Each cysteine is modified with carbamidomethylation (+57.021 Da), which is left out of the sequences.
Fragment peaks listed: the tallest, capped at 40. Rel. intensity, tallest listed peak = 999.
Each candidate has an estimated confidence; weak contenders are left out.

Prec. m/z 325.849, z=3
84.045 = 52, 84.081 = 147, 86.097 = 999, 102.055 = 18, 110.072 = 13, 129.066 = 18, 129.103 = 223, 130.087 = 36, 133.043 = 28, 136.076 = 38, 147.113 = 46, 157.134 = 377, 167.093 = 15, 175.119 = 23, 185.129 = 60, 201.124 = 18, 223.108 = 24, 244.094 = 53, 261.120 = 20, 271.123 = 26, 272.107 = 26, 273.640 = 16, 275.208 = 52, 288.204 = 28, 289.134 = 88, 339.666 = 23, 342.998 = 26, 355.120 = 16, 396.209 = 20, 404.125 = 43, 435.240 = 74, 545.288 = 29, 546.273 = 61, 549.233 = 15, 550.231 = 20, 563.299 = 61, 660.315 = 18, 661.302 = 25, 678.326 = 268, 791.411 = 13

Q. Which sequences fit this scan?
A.
1) IAIDQCKK, probability 99%

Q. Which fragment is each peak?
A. 147.113 is y1; 275.208 is y2; 435.240 is y3; 563.299 is y4; 678.326 is y5; 339.666 is y5++; 791.411 is y6; 396.209 is y6++; 185.129 is b2; 129.103 is y1-H2O; 130.087 is y1-NH3; 545.288 is y4-H2O; 546.273 is y4-NH3; 273.640 is y4-NH3++; 660.315 is y5-H2O; 661.302 is y5-NH3; 157.134 is a2; 244.094 is int DQ; 289.134 is int CK; 404.125 is int DQC; 84.045 is immonium Q-NH3; 84.081 is immonium K-NH3; 86.097 is immonium L/I; 133.043 is immonium C(cam)

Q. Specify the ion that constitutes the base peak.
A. m/z: 86.097 | Ion: immonium L/I | Description: the immonium ion of leucine or isoleucine